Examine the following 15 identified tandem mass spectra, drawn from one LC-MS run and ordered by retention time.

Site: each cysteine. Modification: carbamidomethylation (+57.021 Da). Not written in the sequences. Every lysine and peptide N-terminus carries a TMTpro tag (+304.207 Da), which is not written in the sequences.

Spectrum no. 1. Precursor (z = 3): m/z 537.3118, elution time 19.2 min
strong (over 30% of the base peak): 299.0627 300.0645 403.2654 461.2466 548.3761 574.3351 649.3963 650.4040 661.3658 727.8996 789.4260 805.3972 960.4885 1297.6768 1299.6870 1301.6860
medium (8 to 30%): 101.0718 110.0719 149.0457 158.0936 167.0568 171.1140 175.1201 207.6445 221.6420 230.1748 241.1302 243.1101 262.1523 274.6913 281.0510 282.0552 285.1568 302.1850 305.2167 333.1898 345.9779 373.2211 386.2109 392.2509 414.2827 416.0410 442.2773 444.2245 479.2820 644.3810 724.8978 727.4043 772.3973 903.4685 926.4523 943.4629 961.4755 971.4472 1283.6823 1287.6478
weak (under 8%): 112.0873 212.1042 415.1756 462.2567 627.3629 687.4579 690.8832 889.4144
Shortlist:
* SSPNDTRPK [90%]
Modifications: only the fixed ones
Precursor error: +3.4 ppm
Species: Mus musculus
Stretches of unproven order: P3-D5, T6-R7, P8-K9
Explained peaks: 548.3761 (y2) | 274.6913 (y2^2+) | 403.2654 (y4^2+) | 392.2509 (b1) | 479.2820 (b2) | 805.3972 (b5) | 687.4579 (y3-17) | 889.4144 (b6-17) | 112.0873 (immonium R-17) | 305.2167 (whole tag)

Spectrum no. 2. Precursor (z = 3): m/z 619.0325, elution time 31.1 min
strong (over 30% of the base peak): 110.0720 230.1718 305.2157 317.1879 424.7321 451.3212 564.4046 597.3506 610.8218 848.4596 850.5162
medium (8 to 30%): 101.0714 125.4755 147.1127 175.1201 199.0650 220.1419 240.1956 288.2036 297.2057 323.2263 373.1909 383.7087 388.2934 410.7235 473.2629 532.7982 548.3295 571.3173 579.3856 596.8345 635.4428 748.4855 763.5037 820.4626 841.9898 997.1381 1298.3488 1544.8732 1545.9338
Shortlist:
* RGDSQPFQALK [99%]
Modifications: only the fixed ones
Precursor error: +8.0 ppm
Species: Mus musculus
Stretches of unproven order: R1-D3, S4-Q5
Explained peaks: 451.3212 (y1) | 564.4046 (y2) | 635.4428 (y3) | 763.5037 (y4) | 317.1879 (b3^2+) | 848.4596 (b5) | 424.7321 (b5^2+) | 473.2629 (b6^2+) | 610.8218 (b8^2+) | 820.4626 (a5) | 373.1909 (internal QPF) | 101.0714 (immonium Q) | 305.2157 (whole tag)

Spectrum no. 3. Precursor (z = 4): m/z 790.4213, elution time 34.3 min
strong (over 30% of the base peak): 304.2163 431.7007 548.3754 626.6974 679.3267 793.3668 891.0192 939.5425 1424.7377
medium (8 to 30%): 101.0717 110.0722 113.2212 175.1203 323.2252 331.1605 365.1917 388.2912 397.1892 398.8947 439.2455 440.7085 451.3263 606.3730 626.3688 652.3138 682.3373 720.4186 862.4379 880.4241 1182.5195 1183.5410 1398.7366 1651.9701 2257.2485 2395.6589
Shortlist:
* GDSDNSSSQVPPMLQDTDKPK [90%]
Modifications: only the fixed ones
Precursor error: +5.6 ppm
Species: Mus musculus
Stretches of unproven order: G1-D4, S6-Q9, P12-L14, Q15-K19
Explained peaks: 451.3263 (y1) | 548.3754 (y2) | 720.4186 (y7^2+) | 891.0192 (y10^2+) | 939.5425 (y11^2+) | 626.6974 (y11^3+) | 679.3267 (b4) | 793.3668 (b5) | 1182.5195 (b9) | 101.0717 (immonium Q)

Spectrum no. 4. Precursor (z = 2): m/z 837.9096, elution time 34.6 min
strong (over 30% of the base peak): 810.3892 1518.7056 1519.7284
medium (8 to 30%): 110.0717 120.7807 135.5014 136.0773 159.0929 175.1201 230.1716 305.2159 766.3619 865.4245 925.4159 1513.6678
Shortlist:
* STQEDWQSFSR [90%]
Modifications: only the fixed ones
Precursor error: +4.6 ppm
Species: Mus musculus
Stretches of unproven order: S1-E4, W6-S10
Explained peaks: 175.1201 (y1) | 810.3892 (y6) | 925.4159 (y7) | 865.4245 (b5) | 159.0929 (immonium W) | 305.2159 (whole tag)

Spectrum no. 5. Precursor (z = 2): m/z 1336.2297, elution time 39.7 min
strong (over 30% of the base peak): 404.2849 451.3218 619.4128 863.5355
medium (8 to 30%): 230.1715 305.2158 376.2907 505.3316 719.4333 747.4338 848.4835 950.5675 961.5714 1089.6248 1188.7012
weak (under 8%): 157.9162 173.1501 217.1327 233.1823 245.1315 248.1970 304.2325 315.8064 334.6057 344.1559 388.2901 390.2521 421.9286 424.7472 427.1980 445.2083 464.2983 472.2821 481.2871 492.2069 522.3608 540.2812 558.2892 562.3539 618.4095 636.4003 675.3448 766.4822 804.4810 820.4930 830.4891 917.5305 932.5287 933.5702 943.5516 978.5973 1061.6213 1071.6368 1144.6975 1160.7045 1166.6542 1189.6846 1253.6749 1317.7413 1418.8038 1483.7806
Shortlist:
* VTGGQTIQVETSSESPFPAK [99%]
Modifications: only the fixed ones
Precursor error: +3.3 ppm
Species: Mus musculus
Stretches of unproven order: G4-Q5, S13-E14
Explained peaks: 451.3218 (y1) | 522.3608 (y2) | 619.4128 (y3) | 766.4822 (y4) | 863.5355 (y5) | 950.5675 (y6) | 1166.6542 (y8) | 1253.6749 (y9) | 1483.7806 (y11) | 404.2849 (b1) | 505.3316 (b2) | 562.3539 (b3) | 747.4338 (b5) | 848.4835 (b6) | 961.5714 (b7) | 1089.6248 (b8) | 1188.7012 (b9) | 1317.7413 (b10) | 1418.8038 (b11) | 943.5516 (b7-18) | 376.2907 (a1) | 820.4930 (a6) | 933.5702 (a7) | 1160.7045 (a9) | 217.1327 (internal PF-28) | 245.1315 (internal PF) | 344.1559 (internal TGGQ) | 305.2158 (whole tag)

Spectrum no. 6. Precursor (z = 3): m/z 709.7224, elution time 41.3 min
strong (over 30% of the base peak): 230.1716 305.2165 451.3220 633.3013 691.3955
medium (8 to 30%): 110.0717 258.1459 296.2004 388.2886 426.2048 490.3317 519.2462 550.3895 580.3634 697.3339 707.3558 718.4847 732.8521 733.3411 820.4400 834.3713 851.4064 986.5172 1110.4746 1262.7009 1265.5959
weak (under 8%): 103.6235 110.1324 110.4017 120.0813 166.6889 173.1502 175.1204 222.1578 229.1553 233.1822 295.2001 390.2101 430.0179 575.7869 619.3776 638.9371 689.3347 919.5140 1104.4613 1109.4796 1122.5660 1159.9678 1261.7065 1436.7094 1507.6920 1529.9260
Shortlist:
* DRCDWIDQAIVK [99%]
Modifications: only the fixed ones
Precursor error: +0.7 ppm
Species: Mus musculus
Stretches of unproven order: D1-D4
Explained peaks: 451.3220 (y1) | 550.3895 (y2) | 851.4064 (b4) | 426.2048 (b4^2+) | 519.2462 (b5^2+) | 575.7869 (b6^2+) | 1265.5959 (b7) | 633.3013 (b7^2+) | 697.3339 (b8^2+) | 732.8521 (b9^2+) | 834.3713 (b4-17) | 305.2165 (whole tag)

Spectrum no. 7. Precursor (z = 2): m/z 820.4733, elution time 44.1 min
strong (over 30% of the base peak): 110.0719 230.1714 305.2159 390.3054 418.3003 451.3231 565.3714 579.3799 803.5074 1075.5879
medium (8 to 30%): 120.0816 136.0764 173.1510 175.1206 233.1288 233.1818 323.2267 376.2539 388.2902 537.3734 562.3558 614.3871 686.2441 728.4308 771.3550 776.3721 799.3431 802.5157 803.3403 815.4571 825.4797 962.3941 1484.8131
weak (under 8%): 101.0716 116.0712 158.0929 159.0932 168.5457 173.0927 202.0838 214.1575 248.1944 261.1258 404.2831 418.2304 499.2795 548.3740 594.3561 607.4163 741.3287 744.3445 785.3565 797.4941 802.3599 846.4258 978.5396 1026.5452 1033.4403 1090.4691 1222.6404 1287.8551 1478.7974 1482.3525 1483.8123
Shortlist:
* LFPYSNYK [99%]
Modifications: only the fixed ones
Precursor error: +3.3 ppm
Species: Mus musculus
Stretches of unproven order: none
Explained peaks: 451.3231 (y1) | 614.3871 (y2) | 728.4308 (y3) | 815.4571 (y4) | 978.5396 (y5) | 1075.5879 (y6) | 1222.6404 (y7) | 418.3003 (b1) | 565.3714 (b2) | 825.4797 (b4) | 1026.5452 (b6) | 390.3054 (a1) | 537.3734 (a2) | 797.4941 (a4) | 120.0816 (immonium F) | 136.0764 (immonium Y) | 305.2159 (whole tag)

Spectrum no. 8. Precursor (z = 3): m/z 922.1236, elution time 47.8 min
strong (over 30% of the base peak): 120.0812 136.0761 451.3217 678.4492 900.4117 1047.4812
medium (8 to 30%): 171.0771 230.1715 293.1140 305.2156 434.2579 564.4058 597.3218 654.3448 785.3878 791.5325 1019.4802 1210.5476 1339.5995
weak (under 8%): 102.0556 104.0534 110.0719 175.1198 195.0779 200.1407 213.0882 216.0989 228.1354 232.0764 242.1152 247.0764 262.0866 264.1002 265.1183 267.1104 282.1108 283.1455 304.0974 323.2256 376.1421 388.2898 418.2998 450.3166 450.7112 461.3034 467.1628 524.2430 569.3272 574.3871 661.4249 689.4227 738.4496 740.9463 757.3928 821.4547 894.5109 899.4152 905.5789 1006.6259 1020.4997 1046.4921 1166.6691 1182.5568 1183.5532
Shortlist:
* EYGMDFYETSACTNLNIK [99%]
Modifications: only the fixed ones
Precursor error: +3.9 ppm
Species: Mus musculus
Stretches of unproven order: T9-C12
Explained peaks: 451.3217 (y1) | 564.4058 (y2) | 678.4492 (y3) | 791.5325 (y4) | 905.5789 (y5) | 1006.6259 (y6) | 434.2579 (b1) | 597.3218 (b2) | 654.3448 (b3) | 785.3878 (b4) | 900.4117 (b5) | 1047.4812 (b6) | 1210.5476 (b7) | 1339.5995 (b8) | 661.4249 (y3-17) | 569.3272 (a2) | 757.3928 (a4) | 1019.4802 (a6) | 1182.5568 (a7) | 200.1407 (internal NL-28) | 216.0989 (internal TN) | 228.1354 (internal NL) | 232.0764 (internal AC) | 247.0764 (internal MD) | 262.0866 (internal CT) | 265.1183 (internal YE-28) | 293.1140 (internal YE) | 304.0974 (internal GMD) | 467.1628 (internal YGMD) | 102.0556 (immonium E) | 104.0534 (immonium M) | 120.0812 (immonium F) | 136.0761 (immonium Y) | 305.2156 (whole tag) | 1183.5532 (a7 M+1)

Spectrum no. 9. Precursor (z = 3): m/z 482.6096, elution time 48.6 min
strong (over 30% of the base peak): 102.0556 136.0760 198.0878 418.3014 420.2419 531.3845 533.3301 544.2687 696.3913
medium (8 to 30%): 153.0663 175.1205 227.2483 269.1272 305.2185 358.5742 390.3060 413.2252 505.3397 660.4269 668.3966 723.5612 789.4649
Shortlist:
* LLEEIMTHR [99%]
Modifications: only the fixed ones
Precursor error: +2.6 ppm
Species: Mus musculus
Stretches of unproven order: T7-H8
Explained peaks: 175.1205 (y1) | 413.2252 (y3) | 544.2687 (y4) | 418.3014 (b1) | 531.3845 (b2) | 660.4269 (b3) | 789.4649 (b4) | 390.3060 (a1) | 102.0556 (immonium E)

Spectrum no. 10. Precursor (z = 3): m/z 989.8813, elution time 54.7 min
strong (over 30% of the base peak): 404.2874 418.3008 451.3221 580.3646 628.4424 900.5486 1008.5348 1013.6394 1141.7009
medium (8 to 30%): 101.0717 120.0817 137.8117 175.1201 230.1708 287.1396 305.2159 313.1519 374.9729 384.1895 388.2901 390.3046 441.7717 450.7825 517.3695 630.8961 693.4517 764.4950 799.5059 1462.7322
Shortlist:
* LPIGNTIQPSQAATFMNDAIEK [90%]
Modifications: only the fixed ones
Precursor error: +6.3 ppm
Species: Mus musculus
Stretches of unproven order: P2-I3, G4-N5, P9-D18
Explained peaks: 451.3221 (y1) | 580.3646 (y2) | 693.4517 (y3) | 764.4950 (y4) | 418.3008 (b1) | 628.4424 (b3) | 799.5059 (b5) | 900.5486 (b6) | 1013.6394 (b7) | 1141.7009 (b8) | 390.3046 (a1) | 287.1396 (internal SQA) | 313.1519 (internal QPS) | 384.1895 (internal PSQA) | 101.0717 (immonium Q) | 120.0817 (immonium F) | 305.2159 (whole tag)

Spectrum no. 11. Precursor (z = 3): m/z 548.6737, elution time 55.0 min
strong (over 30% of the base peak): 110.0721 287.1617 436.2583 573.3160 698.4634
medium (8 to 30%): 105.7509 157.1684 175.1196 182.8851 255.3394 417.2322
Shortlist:
* MHLLFPLTLVR [90%]
Modifications: only the fixed ones
Precursor error: +4.6 ppm
Species: Mus musculus
Stretches of unproven order: L3-F5, P6-V10
Explained peaks: 175.1196 (y1) | 698.4634 (y6) | 436.2583 (b1) | 573.3160 (b2) | 287.1617 (b2^2+) | 110.0721 (immonium H)

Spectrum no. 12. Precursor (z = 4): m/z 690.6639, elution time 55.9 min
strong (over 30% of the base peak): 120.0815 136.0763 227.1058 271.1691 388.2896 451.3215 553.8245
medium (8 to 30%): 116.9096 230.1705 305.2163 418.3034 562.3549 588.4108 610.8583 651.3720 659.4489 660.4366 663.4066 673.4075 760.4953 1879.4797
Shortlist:
* IVAATLSDPELFKEWK [90%]
Modifications: only the fixed ones
Precursor error: +6.3 ppm
Species: Mus musculus
Stretches of unproven order: V2-A3, L6-W15
Explained peaks: 451.3215 (y1) | 418.3034 (b1) | 588.4108 (b3) | 659.4489 (b4) | 760.4953 (b5) | 227.1058 (internal PE) | 562.3549 (internal KE) | 120.0815 (immonium F) | 305.2163 (whole tag)

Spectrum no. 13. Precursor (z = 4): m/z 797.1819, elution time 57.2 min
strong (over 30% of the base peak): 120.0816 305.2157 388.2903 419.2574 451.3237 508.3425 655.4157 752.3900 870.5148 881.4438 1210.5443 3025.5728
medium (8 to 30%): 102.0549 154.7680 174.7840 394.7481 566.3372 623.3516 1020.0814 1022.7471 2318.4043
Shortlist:
* NFGEEVDDGNLKELFSQFGK [90%]
Modifications: only the fixed ones
Precursor error: +3.8 ppm
Species: Mus musculus
Stretches of unproven order: V6-D8, G9-F15, S16-Q17
Explained peaks: 451.3237 (y1) | 508.3425 (y2) | 655.4157 (y3) | 870.5148 (y5) | 419.2574 (b1) | 566.3372 (b2) | 623.3516 (b3) | 752.3900 (b4) | 881.4438 (b5) | 1210.5443 (b8) | 102.0549 (immonium E) | 120.0816 (immonium F) | 305.2157 (whole tag)

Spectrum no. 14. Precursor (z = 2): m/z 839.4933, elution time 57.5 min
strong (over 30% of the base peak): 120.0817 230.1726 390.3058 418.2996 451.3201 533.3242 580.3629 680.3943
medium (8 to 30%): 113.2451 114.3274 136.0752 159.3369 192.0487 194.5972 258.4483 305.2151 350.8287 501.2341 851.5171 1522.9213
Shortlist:
* IDFFSALEK [99%]
Modifications: only the fixed ones
Precursor error: +5.1 ppm
Species: Mus musculus
Stretches of unproven order: S5-L7
Explained peaks: 451.3201 (y1) | 580.3629 (y2) | 851.5171 (y5) | 418.2996 (b1) | 533.3242 (b2) | 680.3943 (b3) | 390.3058 (a1) | 120.0817 (immonium F) | 305.2151 (whole tag)

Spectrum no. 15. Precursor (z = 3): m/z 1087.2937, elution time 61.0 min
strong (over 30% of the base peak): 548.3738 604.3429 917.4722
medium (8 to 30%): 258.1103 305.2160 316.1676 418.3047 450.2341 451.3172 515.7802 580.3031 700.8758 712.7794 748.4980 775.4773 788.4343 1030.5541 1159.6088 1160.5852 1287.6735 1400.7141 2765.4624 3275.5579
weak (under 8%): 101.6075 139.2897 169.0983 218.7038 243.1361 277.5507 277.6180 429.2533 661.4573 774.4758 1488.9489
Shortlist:
* NANPSELEQIVLSPAFILAAESLPK [90%]
Modifications: only the fixed ones
Precursor error: +7.1 ppm
Species: Mus musculus
Stretches of unproven order: N1-N3, P4-S5, V11-E21
Explained peaks: 451.3172 (y1) | 548.3738 (y2) | 661.4573 (y3) | 748.4980 (y4) | 604.3429 (b3) | 788.4343 (b5) | 917.4722 (b6) | 1030.5541 (b7) | 1159.6088 (b8) | 1287.6735 (b9) | 1400.7141 (b10) | 169.0983 (internal PA) | 243.1361 (internal EL) | 258.1103 (internal EQ) | 316.1676 (internal PAF) | 429.2533 (internal PAFI) | 305.2160 (whole tag)

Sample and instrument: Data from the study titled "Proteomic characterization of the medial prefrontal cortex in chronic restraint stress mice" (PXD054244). Origin (species): Mus musculus. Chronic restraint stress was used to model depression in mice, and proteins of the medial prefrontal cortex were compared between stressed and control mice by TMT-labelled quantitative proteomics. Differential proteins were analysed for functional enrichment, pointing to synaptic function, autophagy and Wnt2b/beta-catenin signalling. Conditions of this sample: material: medial prefrontal cortex. Protein cleavage by trypsin. Instrument used: Orbitrap Fusion Lumos.